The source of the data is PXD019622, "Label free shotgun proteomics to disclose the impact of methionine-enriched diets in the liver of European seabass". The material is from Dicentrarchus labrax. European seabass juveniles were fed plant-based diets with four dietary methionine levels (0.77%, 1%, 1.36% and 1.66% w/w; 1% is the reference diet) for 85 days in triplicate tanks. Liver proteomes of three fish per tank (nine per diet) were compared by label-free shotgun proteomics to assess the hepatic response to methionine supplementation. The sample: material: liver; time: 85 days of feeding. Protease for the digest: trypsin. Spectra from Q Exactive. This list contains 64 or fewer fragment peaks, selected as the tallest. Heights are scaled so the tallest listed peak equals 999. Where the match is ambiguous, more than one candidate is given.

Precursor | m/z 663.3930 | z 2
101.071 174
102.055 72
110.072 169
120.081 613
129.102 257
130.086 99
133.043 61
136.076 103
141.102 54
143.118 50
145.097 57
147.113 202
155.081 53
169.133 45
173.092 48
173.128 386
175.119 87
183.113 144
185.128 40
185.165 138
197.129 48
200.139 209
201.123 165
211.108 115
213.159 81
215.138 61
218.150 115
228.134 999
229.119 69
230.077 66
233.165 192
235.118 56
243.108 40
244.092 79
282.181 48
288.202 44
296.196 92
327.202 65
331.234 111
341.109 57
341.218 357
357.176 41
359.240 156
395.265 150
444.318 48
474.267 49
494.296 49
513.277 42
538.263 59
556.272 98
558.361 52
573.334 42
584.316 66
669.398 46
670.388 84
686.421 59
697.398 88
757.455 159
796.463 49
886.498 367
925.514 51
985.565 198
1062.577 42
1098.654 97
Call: INLVEAQNLIAK
Certainty: 99%
Share of listed intensity explained: 54% | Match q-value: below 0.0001 | Residues the ladder does not order: I1-N2
Peak annotations: 147.113 (y1 +K); 218.150 (y2 +A); 331.234 (y3 +I); 444.318 (y4 +L); 558.361 (y5 +N); 686.421 (y6 +Q); 757.455 (y7 +A); 886.498 (y8 +E); 985.565 (y9 +V); 1098.654 (y10 +L); 228.134 (b2 +IN); 341.218 (b3 +L); 129.102 (y1-H2O); 130.086 (y1-NH3); 201.123 (y2-NH3); 669.398 (y6-NH3); 211.108 (b2-NH3); 200.139 (a2); 185.128 (int(IA)); 185.165 (int(LV-CO)); 213.159 (int(LV)); 229.119 (int(VE)); 243.108 (int(QN)); 327.202 (int(NLV)); 101.071 (imm. Q); 102.055 (imm. E)